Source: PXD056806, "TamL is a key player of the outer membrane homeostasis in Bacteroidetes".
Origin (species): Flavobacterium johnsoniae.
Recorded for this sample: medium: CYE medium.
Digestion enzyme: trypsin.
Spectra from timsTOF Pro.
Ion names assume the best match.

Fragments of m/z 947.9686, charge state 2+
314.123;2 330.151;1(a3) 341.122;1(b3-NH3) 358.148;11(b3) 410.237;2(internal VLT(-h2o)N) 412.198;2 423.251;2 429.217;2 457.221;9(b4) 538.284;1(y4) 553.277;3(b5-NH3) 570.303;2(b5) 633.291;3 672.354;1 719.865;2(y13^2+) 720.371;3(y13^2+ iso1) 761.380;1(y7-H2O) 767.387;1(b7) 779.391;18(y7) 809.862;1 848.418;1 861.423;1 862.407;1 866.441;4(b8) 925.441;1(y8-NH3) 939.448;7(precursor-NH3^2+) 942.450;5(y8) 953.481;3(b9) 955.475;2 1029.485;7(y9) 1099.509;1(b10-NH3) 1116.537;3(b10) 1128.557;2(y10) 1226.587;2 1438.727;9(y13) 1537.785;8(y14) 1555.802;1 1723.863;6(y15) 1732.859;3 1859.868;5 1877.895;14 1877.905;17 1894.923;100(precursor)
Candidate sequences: {"GNWVLT(-h2o)NVSYPGSDYIK": "90%"}
PTMs: dehydration on T6
Chemical formula: C88H127N21O26
Monoisotopic mass: 1893.9261 Da
Matched intensity: 78%
Backbone bonds with an ion: 9 of 16
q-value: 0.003
Protein's organism: Flavobacterium johnsoniae
Observed mass: 1893.923 Da